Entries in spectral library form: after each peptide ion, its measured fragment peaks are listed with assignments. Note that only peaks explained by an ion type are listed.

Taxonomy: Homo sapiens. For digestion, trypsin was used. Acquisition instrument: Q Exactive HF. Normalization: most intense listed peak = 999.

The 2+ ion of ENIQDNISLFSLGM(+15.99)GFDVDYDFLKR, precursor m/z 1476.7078
productMz:244.092; height:292; label:b(2)+
productMz:303.213; height:175; label:y(2)+
productMz:339.165; height:158; label:b(3)-H2O+
productMz:357.176; height:214; label:b(3)+
productMz:358.134; height:137; label:QDN internal
productMz:416.296; height:119; label:y(3)+
productMz:467.223; height:143; label:b(4)-H2O+
productMz:471.219; height:180; label:NIQD internal
productMz:563.365; height:800; label:y(4)+
productMz:582.248; height:124; label:b(5)-H2O+
productMz:678.388; height:169; label:y(5)+
productMz:696.293; height:156; label:b(6)-H2O+
productMz:697.276; height:274; label:b(6)-NH3+
productMz:714.305; height:213; label:b(6)+
productMz:809.377; height:534; label:b(7)-H2O+
productMz:810.367; height:463; label:b(7)-NH3+
productMz:827.392; height:426; label:b(7)+
productMz:841.455; height:999; label:y(6)+
productMz:896.409; height:236; label:b(8)-H2O+
productMz:897.395; height:197; label:b(8)-NH3+
productMz:914.418; height:129; label:b(8)+
productMz:956.482; height:438; label:y(7)+
productMz:1009.502; height:286; label:b(9)-H2O+
productMz:1010.475; height:168; label:b(9)-NH3+
productMz:1055.551; height:766; label:y(8)+
productMz:1157.548; height:156; label:b(10)-NH3+
productMz:1170.583; height:340; label:y(9)+
productMz:1174.561; height:160; label:b(10)+
productMz:1317.623; height:151; label:y(10)+
productMz:1374.671; height:603; label:b(12)+
productMz:1444.697; height:475; label:p-CH4SO++
productMz:1467.688; height:228; label:p-H2O++
productMz:1514.731; height:760; label:y(13)-CH4SO+
productMz:1521.706; height:180; label:y(12)+
productMz:1578.727; height:879; label:b(14)+
productMz:1627.803; height:240; label:y(14)-CH4SO+
productMz:1691.811; height:321; label:y(14)+
productMz:1714.841; height:558; label:y(15)-CH4SO+
productMz:1778.845; height:761; label:y(15)+
productMz:1861.920; height:389; label:y(16)-CH4SO+
productMz:1925.917; height:545; label:y(16)+
productMz:1975.001; height:199; label:y(17)-CH4SO+
productMz:2038.999; height:201; label:y(17)+
productMz:2062.027; height:481; label:y(18)-CH4SO+
productMz:2126.037; height:651; label:y(18)+
Est. probability: 0.99